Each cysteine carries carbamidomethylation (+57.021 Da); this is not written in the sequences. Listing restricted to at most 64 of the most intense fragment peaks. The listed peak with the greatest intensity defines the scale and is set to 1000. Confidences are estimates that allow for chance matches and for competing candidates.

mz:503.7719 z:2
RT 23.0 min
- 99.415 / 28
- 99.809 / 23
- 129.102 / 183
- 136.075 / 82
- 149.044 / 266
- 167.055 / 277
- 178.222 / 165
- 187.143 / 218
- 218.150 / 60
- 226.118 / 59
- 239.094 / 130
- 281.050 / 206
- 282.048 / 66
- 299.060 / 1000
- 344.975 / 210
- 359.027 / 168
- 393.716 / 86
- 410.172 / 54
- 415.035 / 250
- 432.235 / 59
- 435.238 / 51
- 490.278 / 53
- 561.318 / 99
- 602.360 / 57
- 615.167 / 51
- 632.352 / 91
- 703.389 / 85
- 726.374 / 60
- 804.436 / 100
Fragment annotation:
y8-H2O 2+	393.716
y4	490.278
y5	561.318
y6	632.352
y7	703.389
y8	804.436
Likeliest peptide: TTTAAAMALR
Confidence: fairly high
Modified residues: none
From protein: Anion-transporting ATPase (MSMEI_6034, I7GFH8)
Protein's organism: Mycolicibacterium smegmatis
Order taken from the database: M7-R10

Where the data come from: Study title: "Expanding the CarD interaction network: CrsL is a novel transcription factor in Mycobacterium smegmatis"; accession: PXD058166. The sample derives from Mycolicibacterium smegmatis. Digestion enzyme: trypsin. Acquired on Orbitrap Fusion Lumos with HCD.